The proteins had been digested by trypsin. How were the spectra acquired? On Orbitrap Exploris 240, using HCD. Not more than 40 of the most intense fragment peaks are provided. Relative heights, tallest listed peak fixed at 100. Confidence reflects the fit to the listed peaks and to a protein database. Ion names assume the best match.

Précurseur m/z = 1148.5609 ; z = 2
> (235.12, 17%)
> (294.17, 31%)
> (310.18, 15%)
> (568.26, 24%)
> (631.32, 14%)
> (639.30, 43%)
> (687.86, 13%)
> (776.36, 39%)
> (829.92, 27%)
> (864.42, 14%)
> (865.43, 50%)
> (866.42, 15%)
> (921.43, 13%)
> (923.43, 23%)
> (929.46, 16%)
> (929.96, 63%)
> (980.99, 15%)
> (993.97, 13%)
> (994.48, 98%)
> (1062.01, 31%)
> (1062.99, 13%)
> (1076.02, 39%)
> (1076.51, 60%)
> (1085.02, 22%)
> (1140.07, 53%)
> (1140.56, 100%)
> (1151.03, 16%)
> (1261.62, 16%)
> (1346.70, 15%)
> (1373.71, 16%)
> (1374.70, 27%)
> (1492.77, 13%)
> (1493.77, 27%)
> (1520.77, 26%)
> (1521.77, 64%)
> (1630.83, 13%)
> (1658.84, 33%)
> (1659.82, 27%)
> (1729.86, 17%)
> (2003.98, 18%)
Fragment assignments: 294.17: b2 | 310.18: y2 | 568.26: y4 | 639.30: y5 | 776.36: y6 | 864.42: b6 | 921.43: b7 | 923.43: y7 | 929.46: b15^2 | 993.97: b16^2 | 1062.01: y17-17^2 | 1261.62: y10-17 | 1373.71: b11 | 1492.77: a12 | 1520.77: b12
Possible identities: {"RHPYFYGPELLFHAEEYK": "99%"}
Modifications: none; Chemical formula: C111H150N26O28; Calculated mass: 2295.1113 Da; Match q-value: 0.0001; Precursor neutral mass: 2295.107 Da